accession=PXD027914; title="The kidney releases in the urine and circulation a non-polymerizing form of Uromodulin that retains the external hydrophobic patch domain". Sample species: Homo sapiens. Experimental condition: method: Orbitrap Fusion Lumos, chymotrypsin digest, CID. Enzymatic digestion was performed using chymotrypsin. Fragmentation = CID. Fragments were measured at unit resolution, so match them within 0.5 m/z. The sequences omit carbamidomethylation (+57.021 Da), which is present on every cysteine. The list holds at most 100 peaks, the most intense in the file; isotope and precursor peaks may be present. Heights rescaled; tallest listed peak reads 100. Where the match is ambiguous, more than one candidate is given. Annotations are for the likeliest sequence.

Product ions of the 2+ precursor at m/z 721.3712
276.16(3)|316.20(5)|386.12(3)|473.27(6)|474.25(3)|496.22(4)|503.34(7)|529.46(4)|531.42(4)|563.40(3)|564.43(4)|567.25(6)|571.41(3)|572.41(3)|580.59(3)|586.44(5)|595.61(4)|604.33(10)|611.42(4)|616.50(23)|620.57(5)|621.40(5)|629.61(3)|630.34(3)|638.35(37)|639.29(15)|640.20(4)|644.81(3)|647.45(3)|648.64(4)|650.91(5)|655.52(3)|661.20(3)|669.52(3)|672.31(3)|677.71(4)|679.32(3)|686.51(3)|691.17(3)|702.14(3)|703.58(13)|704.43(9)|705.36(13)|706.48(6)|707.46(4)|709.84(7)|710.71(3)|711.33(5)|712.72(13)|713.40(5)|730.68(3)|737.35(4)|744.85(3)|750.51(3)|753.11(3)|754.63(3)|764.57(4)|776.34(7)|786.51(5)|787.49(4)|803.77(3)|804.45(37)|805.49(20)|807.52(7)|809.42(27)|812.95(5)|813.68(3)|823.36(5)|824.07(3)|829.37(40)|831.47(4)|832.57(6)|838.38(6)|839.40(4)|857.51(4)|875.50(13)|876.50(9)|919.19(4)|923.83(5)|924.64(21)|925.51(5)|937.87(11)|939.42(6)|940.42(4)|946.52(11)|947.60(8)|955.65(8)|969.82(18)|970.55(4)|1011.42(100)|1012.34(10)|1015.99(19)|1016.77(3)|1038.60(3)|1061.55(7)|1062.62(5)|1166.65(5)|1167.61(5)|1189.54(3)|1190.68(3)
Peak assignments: 496.22: y4, 567.25: y5, 638.35: y6, 737.35: y7, 838.38: y8, 939.42: y9, 1038.60: y10, 1166.65: y11, 276.16: b2, 503.34: b4, 604.33: b5, 705.36: b6, 804.45: b7, 875.50: b8, 946.52: b9, 1061.55: b10, 1189.54: b11, 386.12: b3-H2O, 786.51: b7-H2O, 857.51: b8-H2O, 639.29: y6 isotope, 706.48: b6 isotope, 805.49: b7 isotope, 839.40: y8 isotope, 876.50: b8 isotope, 940.42: y9 isotope, 947.60: b9 isotope, 1062.62: b10 isotope, 1190.68: b11 isotope
Best candidate: FQKVTTVAADQSF
Estimated confidence: 0.99
Formula: C65H100N16O21; Error: +2.0 ppm; Matched intensity: 32%; Backbone bonds with an ion: 10 of 12; Protein: Ephrin type-A receptor 1 (EPHA1, P21709); Position in protein: 142-154; Neutral mass: 1440.728 Da; Order not fixed by the main ion series: F1-Q2, S12-F13